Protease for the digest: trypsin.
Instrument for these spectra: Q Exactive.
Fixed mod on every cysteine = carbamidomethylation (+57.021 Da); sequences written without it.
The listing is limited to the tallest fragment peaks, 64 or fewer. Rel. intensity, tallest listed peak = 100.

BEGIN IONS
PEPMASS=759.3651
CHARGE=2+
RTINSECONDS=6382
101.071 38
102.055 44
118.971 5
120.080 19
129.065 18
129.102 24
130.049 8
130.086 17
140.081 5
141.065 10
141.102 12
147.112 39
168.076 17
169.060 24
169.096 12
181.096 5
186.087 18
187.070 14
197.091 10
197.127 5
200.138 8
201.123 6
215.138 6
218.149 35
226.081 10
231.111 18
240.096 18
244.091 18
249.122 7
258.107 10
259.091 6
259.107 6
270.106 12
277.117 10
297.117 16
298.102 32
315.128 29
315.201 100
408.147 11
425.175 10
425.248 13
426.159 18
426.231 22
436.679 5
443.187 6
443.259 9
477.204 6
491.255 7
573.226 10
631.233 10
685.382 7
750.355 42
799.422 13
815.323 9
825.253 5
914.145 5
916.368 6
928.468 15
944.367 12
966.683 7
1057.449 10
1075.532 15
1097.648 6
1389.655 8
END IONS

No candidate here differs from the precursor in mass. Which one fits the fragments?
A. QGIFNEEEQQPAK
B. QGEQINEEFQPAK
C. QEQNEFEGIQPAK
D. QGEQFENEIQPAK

QGEQFENEIQPAK, listed as D.

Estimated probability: 0.99
Identified fragments:
mz,ion
315.201,y3
102.055,imm. E
750.355,p-H2O++
147.112,y1
101.071,a1
218.149,y2
298.102,b3-NH3
315.128,b3
169.060,b2-NH3
129.102,y1-H2O
426.231,y4-NH3
120.080,imm. F
244.091,internal EN
240.096,internal EQ-H2O
186.087,b2
426.159,b4-NH3
130.086,y1-NH3
168.076,b2-H2O
297.117,b3-H2O
928.468,y8
1075.532,y9
187.070,internal GE
425.248,y4-H2O
799.422,y7
944.367,b8-H2O
141.102,internal PA-CO
169.096,internal PA
277.117,internal FE
258.107,internal EQ
1057.449,b9-H2O
226.081,internal EN-H2O
573.226,b5-NH3
425.175,b4-H2O
815.323,b7-H2O
443.259,y4
200.138,y2-H2O
1389.655,y12
685.382,y6
249.122,internal FE-CO
443.187,b4
259.107,internal FE-H2O
201.123,y2-NH3